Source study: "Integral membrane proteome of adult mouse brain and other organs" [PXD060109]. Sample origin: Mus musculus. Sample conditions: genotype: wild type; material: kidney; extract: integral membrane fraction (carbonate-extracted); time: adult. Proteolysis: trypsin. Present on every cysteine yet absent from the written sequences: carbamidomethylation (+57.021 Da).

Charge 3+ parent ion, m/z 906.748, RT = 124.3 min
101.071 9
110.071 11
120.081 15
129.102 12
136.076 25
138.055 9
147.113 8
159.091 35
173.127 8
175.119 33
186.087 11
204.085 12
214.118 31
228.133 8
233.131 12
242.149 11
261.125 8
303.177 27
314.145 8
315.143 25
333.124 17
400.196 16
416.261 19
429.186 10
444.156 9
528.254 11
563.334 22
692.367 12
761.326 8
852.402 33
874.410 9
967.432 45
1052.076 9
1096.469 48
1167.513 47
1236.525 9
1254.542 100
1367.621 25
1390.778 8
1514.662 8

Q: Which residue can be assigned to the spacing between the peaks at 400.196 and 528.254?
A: Difference 128.058, in line with glutamine (Q) (residue mass 128.059).

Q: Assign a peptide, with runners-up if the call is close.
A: {"VNWQSYLQGQM(+15.99)ISAEDCEFIQR": "firm"}

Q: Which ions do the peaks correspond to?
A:
mz,ion
101.071,immonium Q
120.081,immonium F
136.076,immonium Y
159.091,immonium W
175.119,y1
186.087,internal-QG
214.118,b2
233.131,internal-M(+15.99)I-CO
242.149,internal-LQ
261.125,internal-M(+15.99)I
303.177,y2
314.145,internal-QGQ
315.143,internal-WQ
333.124,internal-GQM(+15.99)
400.196,b3
416.261,y3
429.186,internal-NWQ
528.254,b4
563.334,y4
692.367,y5
761.326,b6-NH3
852.402,y6
874.410,b7-NH3
967.432,y7
1096.469,y8
1167.513,y9
1236.525,y10-H2O
1254.542,y10
1367.621,y11
1514.662,y12

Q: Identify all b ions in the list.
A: b2, b3 and b4.

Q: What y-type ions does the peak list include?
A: y1, y2, y3, y4, y5, y6, y7, y8, y9, y10, y11 and y12.

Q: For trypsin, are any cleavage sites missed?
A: No, none.

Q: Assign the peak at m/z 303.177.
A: Peak m/z 303.177 -> y2: the last 2 residues (QR), charge 1+.